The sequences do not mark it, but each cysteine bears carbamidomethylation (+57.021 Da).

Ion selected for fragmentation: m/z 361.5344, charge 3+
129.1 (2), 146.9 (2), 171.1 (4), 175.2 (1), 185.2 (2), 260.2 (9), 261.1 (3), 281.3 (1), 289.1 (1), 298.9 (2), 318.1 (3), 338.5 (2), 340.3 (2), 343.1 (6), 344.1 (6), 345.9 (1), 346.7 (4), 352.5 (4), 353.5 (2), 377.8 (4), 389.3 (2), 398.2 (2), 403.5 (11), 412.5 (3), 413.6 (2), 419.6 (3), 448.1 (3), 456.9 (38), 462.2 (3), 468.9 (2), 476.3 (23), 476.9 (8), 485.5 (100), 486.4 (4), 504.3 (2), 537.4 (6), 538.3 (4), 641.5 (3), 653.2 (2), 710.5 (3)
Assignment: LGSAIHDELK
Est. probability: 99%
Other candidates: nothing close
Mods: none
Formula: C47H79N13O16
Calculated monoisotopic mass: 1081.5768 Da
Error: +4.2 ppm
Intensity explained: 70%
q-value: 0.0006
Residues whose order the peaks leave open: S3-A4, H6-E8
Peak labels: 260.2 is y2, 641.5 is y5, 377.8 is y6^2+, 456.9 is y8^2+, 485.5 is y9^2+, 171.1 is b2, 412.5 is b8^2+, 468.9 is b9^2+, 476.3 is y9-H2O^2+, 403.5 is b8-H2O^2+

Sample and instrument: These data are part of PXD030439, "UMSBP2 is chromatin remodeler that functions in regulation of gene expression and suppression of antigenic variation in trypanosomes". This sample is of Trypanosoma brucei origin. Recorded for this sample: material: cell lysate; treatment: affinity pull-down with TbUMSBP2 bait; extract: high-salt eluate, SDS-PAGE gel band, tryptic digest. Digest: trypsin. Precursors were fragmented using CID; instrument: LTQ Orbitrap. Low-resolution MS/MS; allow 0.5 m/z on fragment masses.